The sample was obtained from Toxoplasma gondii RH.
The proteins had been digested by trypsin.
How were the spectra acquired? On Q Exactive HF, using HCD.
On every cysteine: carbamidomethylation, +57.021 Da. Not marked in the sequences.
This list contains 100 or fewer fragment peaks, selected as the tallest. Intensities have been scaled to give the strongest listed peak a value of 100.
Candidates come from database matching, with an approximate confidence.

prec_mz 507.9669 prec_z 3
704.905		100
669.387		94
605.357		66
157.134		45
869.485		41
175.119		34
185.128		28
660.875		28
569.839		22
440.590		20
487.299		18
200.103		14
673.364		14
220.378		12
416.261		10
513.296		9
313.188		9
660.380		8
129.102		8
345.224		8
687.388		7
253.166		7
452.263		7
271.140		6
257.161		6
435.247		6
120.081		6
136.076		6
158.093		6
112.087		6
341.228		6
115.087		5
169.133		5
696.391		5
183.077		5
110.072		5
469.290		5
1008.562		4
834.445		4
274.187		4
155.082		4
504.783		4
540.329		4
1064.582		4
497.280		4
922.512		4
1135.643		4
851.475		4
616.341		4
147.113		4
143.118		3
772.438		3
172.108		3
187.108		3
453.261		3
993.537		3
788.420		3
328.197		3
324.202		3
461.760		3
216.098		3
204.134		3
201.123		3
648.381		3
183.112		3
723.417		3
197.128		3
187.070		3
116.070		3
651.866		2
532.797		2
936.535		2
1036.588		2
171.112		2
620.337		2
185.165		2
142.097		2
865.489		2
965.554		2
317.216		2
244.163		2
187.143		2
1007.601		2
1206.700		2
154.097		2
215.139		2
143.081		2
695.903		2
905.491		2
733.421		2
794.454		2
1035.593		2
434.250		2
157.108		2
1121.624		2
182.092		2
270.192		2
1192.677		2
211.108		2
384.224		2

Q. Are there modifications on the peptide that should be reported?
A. No.

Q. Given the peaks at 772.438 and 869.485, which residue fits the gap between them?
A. The gap is 97.047, which matches proline (P), residue mass 97.053.

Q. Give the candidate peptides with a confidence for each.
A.
1. IAQALRPVGEAAAVR (prob. 99%)

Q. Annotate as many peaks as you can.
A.
175.12  y1
274.19  y2
345.22  y3
416.26  y4
487.30  y5
616.34  y6
673.36  y7
772.44  y8
869.49  y9
435.25  y9^2
513.30  y10^2
569.84  y11^2
605.36  y12^2
669.39  y13^2
704.91  y14^2
185.13  b2
313.19  b3
384.22  b4
1035.59  b10
157.11  y1-H2O
158.09  y1-NH3
257.16  y2-NH3
328.20  y3-NH3
851.48  y9-H2O
1008.56  y10-NH3
504.78  y10-NH3^2
1192.68  y12-NH3
660.38  y13-H2O^2
660.88  y13-NH3^2
695.90  y14-H2O^2
696.39  y14-NH3^2
157.13  a2
1007.60  a10
115.09  int. AA-CO
143.08  int. AA
143.12  int. AV-CO
169.13  int. PV-CO
171.11  int. AV
172.11  int. AQ-CO
187.07  int. GE
197.13  int. PV
200.10  int. AQ
270.19  int. LR
271.14  int. AQA
341.23  int. ALR
469.29  int. QALR
112.09  immonium R-NH3
1036.59  b10 M+1

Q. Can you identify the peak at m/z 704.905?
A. m/z 704.905 is identified as y14^2, representing the last 14 residues (AQALRPVGEAAAVR), charge 2+.

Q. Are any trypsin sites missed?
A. None were missed.

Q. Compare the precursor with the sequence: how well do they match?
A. The m/z calculates to 507.9668, so the error is +0.1 ppm.